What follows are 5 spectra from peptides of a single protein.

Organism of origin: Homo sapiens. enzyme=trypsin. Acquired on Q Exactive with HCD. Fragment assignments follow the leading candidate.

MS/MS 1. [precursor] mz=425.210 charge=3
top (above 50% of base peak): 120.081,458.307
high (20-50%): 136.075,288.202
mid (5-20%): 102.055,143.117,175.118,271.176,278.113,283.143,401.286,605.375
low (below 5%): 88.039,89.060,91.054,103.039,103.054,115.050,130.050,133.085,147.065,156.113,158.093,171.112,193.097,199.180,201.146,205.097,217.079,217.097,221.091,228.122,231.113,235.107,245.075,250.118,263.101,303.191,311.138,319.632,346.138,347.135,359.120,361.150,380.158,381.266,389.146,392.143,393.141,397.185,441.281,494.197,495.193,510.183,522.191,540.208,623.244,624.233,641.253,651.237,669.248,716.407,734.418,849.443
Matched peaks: 175.118 (y1+ +R), 288.202 (y2+ +I), 401.286 (y3+ +I), 201.146 (y3++), 458.307 (y4+ +G), 605.375 (y5+ +F), 303.191 (y5++), 734.418 (y6+ +E), 849.443 (y7+ +D), 115.050 (b2+ +GG), 278.113 (b3+ +Y), 540.208 (b5+ +FD), 669.248 (b6+ +E), 158.093 (y1-NH3+), 271.176 (y2-NH3+), 441.281 (y4-NH3+), 716.407 (y6-H2O+), 522.191 (b5-H2O+), 651.237 (b6-H2O+), 250.118 (a3+), 641.253 (a6+), 143.117 (int. GI-CO), 171.112 (int. GI), 193.097 (int. GY-CO), 205.097 (int. FG), 217.079 (int. DE-CO), 221.091 (int. GY), 235.107 (int. FD-CO), 245.075 (int. DE), 263.101 (int. FD), 283.143 (int. YF-CO), 311.138 (int. YF), 392.143 (int. FDE), 88.039 (Imm-D), 102.055 (Imm-E), 120.081 (Imm-F), 136.075 (Imm-Y)
Likeliest peptide: GGYFDEFGIIR (secure, 99%)

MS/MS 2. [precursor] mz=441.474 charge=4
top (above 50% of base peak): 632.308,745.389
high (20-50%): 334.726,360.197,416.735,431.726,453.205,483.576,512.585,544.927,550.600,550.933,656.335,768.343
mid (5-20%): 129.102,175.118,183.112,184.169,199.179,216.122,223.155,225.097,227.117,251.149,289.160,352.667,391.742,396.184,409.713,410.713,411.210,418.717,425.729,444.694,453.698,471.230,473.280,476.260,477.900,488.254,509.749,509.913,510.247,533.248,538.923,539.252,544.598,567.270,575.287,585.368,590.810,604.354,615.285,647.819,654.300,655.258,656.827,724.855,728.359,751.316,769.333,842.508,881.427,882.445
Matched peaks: 175.118 (y1+ +R), 289.160 (y2+ +N), 360.197 (y3+ +A), 488.254 (y4+ +Q), 575.287 (y5+ +S), 632.308 (y6+ +G), 745.389 (y7+ +L), 882.445 (y8+ +H), 590.810 (y11++ +NAL), 656.335 (y12++ +M), 724.855 (y13++ +H), 483.576 (y13+++), 512.585 (y14+++ +S), 550.600 (y15+++ +N), 768.343 (b7+), 881.427 (b8+ +L), 509.749 (b9++ +H), 471.230 (y4-NH3+), 615.285 (y6-NH3+), 728.359 (y7-NH3+), 647.819 (y12-NH3++), 751.316 (b7-NH3+), 223.155 (int. LH-CO), 225.097 (int. SH), 251.149 (int. LH), 550.933 (y15+++ isotope)
Likeliest peptide: LNSHMNALHLGSQANR (secure, 99%)

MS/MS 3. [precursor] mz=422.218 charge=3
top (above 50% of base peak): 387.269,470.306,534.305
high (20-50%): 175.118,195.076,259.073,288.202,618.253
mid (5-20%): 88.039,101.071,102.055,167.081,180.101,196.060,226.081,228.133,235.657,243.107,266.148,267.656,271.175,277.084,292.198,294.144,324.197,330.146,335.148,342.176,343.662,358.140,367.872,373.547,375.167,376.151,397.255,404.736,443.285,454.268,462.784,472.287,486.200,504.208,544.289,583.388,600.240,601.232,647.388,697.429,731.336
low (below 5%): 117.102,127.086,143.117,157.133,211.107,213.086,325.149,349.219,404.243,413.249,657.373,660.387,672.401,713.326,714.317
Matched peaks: 175.118 (y1+ +R), 288.202 (y2+ +L), 387.269 (y3+ +V), 534.305 (y4+ +M(ox)), 267.656 (y4++), 647.388 (y5+ +L), 324.197 (y5++), 277.084 (b2+ +EM(ox)), 376.151 (b3+ +V), 504.208 (b4+ +Q), 618.253 (b5+ +N), 731.336 (b6+ +L), 271.175 (y2-NH3+), 470.306 (y4-CH4SO+), 235.657 (y4-CH4SO++), 583.388 (y5-CH4SO+), 292.198 (y5-CH4SO++), 697.429 (y6-CH4SO+), 213.086 (b2-CH4SO+), 259.073 (b2-H2O+), 358.140 (b3-H2O+), 486.200 (b4-H2O+), 600.240 (b5-H2O+), 601.232 (b5-NH3+), 713.326 (b6-H2O+), 102.055 (a1+), 228.133 (int. VQ), 243.107 (int. QN), 342.176 (int. VQN), 375.167 (int. M(ox)VQ), 101.071 (Imm-Q)
Likeliest peptide: EM(ox)VQNLM(ox)VLR (secure, 99%)

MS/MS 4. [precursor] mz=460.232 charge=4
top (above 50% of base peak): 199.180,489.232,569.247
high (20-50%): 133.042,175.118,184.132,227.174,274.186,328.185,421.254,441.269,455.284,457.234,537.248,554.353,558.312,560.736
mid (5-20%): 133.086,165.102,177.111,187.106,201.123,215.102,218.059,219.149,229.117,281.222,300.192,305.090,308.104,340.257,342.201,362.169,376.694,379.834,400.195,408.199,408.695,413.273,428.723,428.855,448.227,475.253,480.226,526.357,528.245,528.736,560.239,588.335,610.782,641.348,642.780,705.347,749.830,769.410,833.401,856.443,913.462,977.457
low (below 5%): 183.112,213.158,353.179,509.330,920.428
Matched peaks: 175.118 (y1+ +R), 274.186 (y2+ +V), 421.254 (y3+ +F), 558.312 (y4+ +H), 705.347 (y5+ +M(ox)), 353.179 (y5++), 833.401 (y6+ +Q), 920.428 (y7+ +S), 977.457 (y8+ +G), 489.232 (y8++), 569.247 (y9++ +C(cam)), 379.834 (y9+++), 642.780 (y10++ +F), 428.855 (y10+++), 749.830 (y12++ +DV), 227.174 (b2+ +LI), 340.257 (b3+ +L), 455.284 (b4+ +D), 554.353 (b5+ +V), 641.348 (y5-CH4SO+), 769.410 (y6-CH4SO+), 408.695 (y6-NH3++), 856.443 (y7-CH4SO+), 913.462 (y8-CH4SO+), 457.234 (y8-CH4SO++), 480.226 (y8-H2O++), 537.248 (y9-CH4SO++), 560.239 (y9-H2O++), 560.736 (y9-NH3++), 610.782 (y10-CH4SO++), 199.180 (a2+), 526.357 (a5+), 187.106 (int. DV-CO), 201.123 (int. LD-CO), 215.102 (int. DV), 218.059 (int. C(cam)G), 229.117 (int. LD), 305.090 (int. C(cam)GS), 308.104 (int. FC(cam)), 328.185 (int. LDV), 342.201 (int. ILD), 362.169 (int. DVF), 441.269 (int. ILDV), 475.253 (int. LDVF), 133.042 (Imm-C(cam))
Likeliest peptide: LILDVFC(cam)GSQM(ox)HFVR (secure, 99%)

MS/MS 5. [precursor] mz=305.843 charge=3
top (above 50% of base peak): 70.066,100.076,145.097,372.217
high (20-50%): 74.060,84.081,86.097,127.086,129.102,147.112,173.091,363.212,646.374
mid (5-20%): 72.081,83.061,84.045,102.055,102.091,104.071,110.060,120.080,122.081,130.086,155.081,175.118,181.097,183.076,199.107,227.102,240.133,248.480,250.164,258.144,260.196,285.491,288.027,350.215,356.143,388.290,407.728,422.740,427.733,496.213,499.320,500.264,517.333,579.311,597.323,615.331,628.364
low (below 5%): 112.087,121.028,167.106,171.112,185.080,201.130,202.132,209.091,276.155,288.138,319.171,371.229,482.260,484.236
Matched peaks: 147.112 (y1+ +K), 74.060 (y1++), 260.196 (y2+ +L), 388.290 (y3+ +K), 517.333 (y4+ +E), 646.374 (y5+ +E), 372.217 (y6++ +P), 248.480 (y6+++), 422.740 (y7++ +T), 173.091 (b2+ +AT), 129.102 (y1-H2O+), 130.086 (y1-NH3+), 499.320 (y4-H2O+), 250.164 (y4-H2O++), 628.364 (y5-H2O+), 363.212 (y6-H2O++), 155.081 (b2-H2O+), 145.097 (a2+), 171.112 (int. TP-CO), 181.097 (int. TP-H2O), 199.107 (int. TP), 209.091 (int. PE-H2O), 227.102 (int. PE), 240.133 (int. EK-H2O), 258.144 (int. EK), 356.143 (int. PEE), 371.229 (int. EKL), 484.236 (int. PEEK), 597.323 (int. PEEKL), 70.066 (Imm-P), 84.045 (Imm-E-H2O), 84.081 (Imm-K-NH3), 86.097 (Imm-L/I), 102.055 (Imm-E)
Likeliest peptide: ATPEEKLK (secure, 99%)

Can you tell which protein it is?
Glucose-6-phosphate 1-dehydrogenase (G6PD, P11413).

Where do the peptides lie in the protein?
ATPEEKLK (90-97), LNSHMNALHLGSQANR (121-136), EMVQNLMVLR (206-215), GGYFDEFGIIR (247-257), LILDVFCGSQMHFVR (440-454).

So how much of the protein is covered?
Coverage 12% (60/515 residues).